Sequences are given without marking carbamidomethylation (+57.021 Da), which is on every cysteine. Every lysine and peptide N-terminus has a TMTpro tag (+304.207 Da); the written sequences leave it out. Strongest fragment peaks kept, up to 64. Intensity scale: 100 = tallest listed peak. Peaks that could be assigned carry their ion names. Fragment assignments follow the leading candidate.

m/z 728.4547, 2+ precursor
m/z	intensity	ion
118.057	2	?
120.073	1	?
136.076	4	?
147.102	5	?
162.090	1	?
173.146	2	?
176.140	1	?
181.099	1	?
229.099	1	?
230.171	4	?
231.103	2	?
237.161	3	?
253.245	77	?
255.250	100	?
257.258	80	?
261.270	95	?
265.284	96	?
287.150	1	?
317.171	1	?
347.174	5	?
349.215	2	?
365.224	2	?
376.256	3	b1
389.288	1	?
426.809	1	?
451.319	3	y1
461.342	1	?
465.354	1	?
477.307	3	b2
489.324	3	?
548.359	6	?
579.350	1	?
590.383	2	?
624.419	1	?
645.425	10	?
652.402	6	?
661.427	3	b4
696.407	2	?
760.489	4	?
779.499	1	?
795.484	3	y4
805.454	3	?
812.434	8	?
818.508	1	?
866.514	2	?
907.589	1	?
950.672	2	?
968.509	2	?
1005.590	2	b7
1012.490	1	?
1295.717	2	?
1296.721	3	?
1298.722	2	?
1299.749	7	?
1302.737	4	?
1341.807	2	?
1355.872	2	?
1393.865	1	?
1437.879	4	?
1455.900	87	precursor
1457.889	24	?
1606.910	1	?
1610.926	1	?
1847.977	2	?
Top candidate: ATAIRMGK
Conf.: 30%
Next best: ATALVTSGK (confidence 30%)
More than one sequence is compatible with the scan.

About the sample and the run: In terms of species, the sample is from Cricetulus griseus. Protein cleavage by trypsin. Instrument: timsTOF Pro.